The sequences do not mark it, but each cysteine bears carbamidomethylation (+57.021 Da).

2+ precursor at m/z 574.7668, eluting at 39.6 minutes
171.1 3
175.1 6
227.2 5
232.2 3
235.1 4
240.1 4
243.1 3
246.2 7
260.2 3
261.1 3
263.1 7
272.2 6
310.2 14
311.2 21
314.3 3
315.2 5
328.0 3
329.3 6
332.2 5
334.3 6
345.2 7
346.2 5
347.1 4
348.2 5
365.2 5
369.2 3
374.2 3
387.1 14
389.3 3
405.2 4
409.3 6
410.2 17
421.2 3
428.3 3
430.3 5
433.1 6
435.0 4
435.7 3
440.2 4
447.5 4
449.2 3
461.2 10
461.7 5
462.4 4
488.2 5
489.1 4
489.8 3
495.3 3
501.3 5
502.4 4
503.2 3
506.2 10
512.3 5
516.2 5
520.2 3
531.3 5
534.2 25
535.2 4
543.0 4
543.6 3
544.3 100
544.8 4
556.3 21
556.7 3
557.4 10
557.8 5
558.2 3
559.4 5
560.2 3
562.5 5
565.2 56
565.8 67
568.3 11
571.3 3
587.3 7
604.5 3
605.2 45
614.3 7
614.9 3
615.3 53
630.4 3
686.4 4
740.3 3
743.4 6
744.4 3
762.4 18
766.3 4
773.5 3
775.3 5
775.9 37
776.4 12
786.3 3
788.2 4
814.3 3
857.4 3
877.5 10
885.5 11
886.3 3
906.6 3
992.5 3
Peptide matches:
#1 VGDDFAPTNGR | 0.99
Formula: C48H73N15O18
Precursor error: -5.9 ppm
Explained intensity: 43%
Source protein: Bicarbonate transporter-like transmembrane domain-containing protein (AB1Y20_017310, A0AB34JKX1)
Residues: 270-280
What each peak is: y1 at 175.1, y2 at 232.2, b3 at 272.2, y3 at 346.2, b4-H2O at 369.2, b4 at 387.1, a5 at 506.2, b5 at 534.2, b5 iso1 at 535.2, y5 at 544.3, parent-H2O²⁺ at 565.8, b6-H2O at 587.3, b6 at 605.2, y6 at 615.3, y7 at 762.4, y8 at 877.5, y9 at 992.5

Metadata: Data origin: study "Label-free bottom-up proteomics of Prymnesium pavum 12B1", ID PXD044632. This sample is of Prymnesium parvum origin. Recorded for this sample: strain: 12B1; material: lyophilized cell pellet; extract: tryptic peptides (urea/SDS lysate). The digestion used trypsin. Note that the data were acquired on Orbitrap Fusion with CID fragmentation. Low-resolution MS/MS; allow 0.5 m/z on fragment masses.